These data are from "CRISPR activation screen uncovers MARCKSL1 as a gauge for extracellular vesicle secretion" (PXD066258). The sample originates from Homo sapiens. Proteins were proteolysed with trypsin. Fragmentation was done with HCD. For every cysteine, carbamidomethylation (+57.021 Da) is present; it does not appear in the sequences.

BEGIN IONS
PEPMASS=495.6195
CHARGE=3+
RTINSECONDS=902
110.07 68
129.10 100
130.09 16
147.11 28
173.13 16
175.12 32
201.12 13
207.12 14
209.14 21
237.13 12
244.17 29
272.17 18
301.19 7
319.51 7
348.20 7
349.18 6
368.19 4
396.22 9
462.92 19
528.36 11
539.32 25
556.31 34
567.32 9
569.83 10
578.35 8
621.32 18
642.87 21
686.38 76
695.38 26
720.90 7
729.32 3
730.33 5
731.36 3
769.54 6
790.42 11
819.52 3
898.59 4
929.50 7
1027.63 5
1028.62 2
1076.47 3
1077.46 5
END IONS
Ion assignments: 175.12: y(1) +R; 272.17: y(2) +P; 528.36: y(4) +KK; 769.54: y(6) +LK; 898.59: y(7) +E; 1027.63: y(8) +E; 578.35: y(9)++ +Q; 642.87: y(10)++ +E; 686.38: y(11)++ +S; 201.12: b(2) +LS; 569.83: y(9)-NH3++; 173.13: a(2)
Candidates:
  LSEQEELKKKPR (prob. 99%)
Precursor mass error: +0.6 ppm
Matched intensity: 30%
Cleavages seen: 9 of 11
From protein: Structural maintenance of chromosomes flexible hinge domain-containing protein 1 (SMCHD1, A6NHR9)
Residues: 1696-1707
Order not shown by the fragments: L7-K8